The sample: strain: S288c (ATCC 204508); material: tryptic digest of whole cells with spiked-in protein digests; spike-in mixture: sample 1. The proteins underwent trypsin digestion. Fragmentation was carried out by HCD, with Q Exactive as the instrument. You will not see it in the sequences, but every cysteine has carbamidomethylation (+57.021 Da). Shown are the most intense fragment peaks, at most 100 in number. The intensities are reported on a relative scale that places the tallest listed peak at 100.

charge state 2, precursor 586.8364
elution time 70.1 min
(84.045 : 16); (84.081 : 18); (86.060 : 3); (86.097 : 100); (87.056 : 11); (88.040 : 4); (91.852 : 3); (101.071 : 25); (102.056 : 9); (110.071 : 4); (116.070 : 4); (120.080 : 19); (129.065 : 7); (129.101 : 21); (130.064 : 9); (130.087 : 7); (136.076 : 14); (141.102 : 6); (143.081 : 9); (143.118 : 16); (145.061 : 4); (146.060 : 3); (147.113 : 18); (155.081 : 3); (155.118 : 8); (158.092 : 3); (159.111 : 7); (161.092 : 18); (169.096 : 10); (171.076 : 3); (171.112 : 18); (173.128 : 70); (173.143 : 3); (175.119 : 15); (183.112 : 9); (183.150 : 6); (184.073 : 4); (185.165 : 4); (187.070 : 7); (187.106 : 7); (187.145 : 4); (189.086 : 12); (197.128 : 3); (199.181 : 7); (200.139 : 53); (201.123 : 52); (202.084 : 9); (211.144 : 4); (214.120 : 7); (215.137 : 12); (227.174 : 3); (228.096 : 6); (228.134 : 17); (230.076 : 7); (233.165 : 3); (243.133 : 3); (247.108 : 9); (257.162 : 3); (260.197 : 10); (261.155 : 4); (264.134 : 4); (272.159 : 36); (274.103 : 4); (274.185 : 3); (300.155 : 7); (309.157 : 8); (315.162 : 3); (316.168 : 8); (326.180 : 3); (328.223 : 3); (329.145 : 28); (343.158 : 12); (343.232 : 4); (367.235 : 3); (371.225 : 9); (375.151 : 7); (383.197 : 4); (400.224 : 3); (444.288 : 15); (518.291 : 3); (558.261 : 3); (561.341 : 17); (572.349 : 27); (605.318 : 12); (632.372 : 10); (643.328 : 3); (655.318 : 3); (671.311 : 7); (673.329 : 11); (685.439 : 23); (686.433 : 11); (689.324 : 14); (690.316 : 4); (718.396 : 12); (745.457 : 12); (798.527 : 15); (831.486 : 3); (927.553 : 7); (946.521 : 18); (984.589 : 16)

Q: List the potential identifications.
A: TSGELLQGIVR [0.99]

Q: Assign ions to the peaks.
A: 84.045 (immonium E-H2O) | 86.097 (immonium L/I) | 101.071 (immonium Q) | 102.056 (immonium E) | 158.092 (y1-NH3) | 161.092 (a2) | 171.076 (b2-H2O) | 175.119 (y1) | 189.086 (b2) | 228.096 (b3-H2O) | 257.162 (y2-NH3) | 274.103 (int. SGE) | 274.185 (y2) | 300.155 (int. GEL) | 375.151 (b4) | 444.288 (y4) | 572.349 (y5) | 685.439 (y6) | 798.527 (y7) | 927.553 (y8) | 984.589 (y9)

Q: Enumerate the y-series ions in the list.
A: y1, y2, y4, y5, y6, y7, y8 and y9.

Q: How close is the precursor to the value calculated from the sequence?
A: +1.8 ppm, based on a calculated m/z of 586.8353.